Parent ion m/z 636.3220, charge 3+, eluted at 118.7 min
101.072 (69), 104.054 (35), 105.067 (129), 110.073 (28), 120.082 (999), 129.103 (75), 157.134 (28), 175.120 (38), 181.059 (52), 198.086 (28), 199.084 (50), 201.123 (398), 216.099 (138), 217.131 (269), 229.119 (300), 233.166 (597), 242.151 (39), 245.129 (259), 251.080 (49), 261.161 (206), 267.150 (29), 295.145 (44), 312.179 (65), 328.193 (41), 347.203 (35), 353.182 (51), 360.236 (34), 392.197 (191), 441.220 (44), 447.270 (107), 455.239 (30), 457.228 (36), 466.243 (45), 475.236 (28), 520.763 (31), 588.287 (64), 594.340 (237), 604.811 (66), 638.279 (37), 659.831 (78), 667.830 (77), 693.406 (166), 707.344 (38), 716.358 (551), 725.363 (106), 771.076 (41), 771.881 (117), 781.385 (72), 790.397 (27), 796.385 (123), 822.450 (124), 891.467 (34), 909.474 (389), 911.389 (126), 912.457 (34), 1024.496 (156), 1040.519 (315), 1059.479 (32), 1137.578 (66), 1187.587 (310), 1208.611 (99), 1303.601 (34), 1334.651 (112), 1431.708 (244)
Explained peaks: {"y(3)": 360.236, "y(4)": 447.270, "y(5)": 594.340, "y(6)": 693.406, "y(6)^2": 347.203, "y(7)": 822.450, "y(8)": 909.474, "y(8)^2": 455.239, "y(9)": 1040.519, "y(9)^2": 520.763, "y(10)": 1187.587, "y(11)": 1334.651, "y(11)^2": 667.830, "y(12)": 1431.708, "y(12)^2": 716.358, "b(2)": 261.161, "y(1)-H2O": 129.103, "y(8)-H2O": 891.467, "y(12)-H2O^2": 707.344, "y(13)-NH3^2": 771.881, "a(2)": 233.166, "internal-SQ-H2O": 198.086, "internal-LS": 201.123, "internal-SQ": 216.099, "internal-EV": 229.119, "internal-PF": 245.129, "internal-FF-CO": 267.150, "internal-FF": 295.145, "internal-PFF": 392.197, "Q immonium": 101.072, "M immonium": 104.054, "F immonium": 120.082}
Top candidate: FLSQPFFMSEVFSGRK
Confidence: very strong
Chemical formula: C90H131N21O23S | Precursor mass error: -0.3 ppm | Share of listed intensity explained: 75% | Precursor neutral mass: 1905.944 Da | Residues whose order the peaks leave open: F1-L2, S3-Q4, G14-K16

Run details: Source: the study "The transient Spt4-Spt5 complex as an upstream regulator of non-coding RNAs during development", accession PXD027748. Sample: Paramecium tetraurelia. The study examines the role of the Spt4-Spt5 elongation complex in germline non-coding transcription during meiosis in Paramecium tetraurelia. Cells expressing 3xFLAG-tagged Spt4mB or Spt5m, and control cells, were harvested at the start of the sexual cycle, and anti-FLAG pull-downs were analysed by mass spectrometry to identify interacting proteins. Experimental condition: material: whole-cell extract; time: beginning of sexual cycle (meiosis); medium: WGP medium, then starved; extract: anti-FLAG immunoprecipitate. Protease for the digest: trypsin. Instrument = Q Exactive.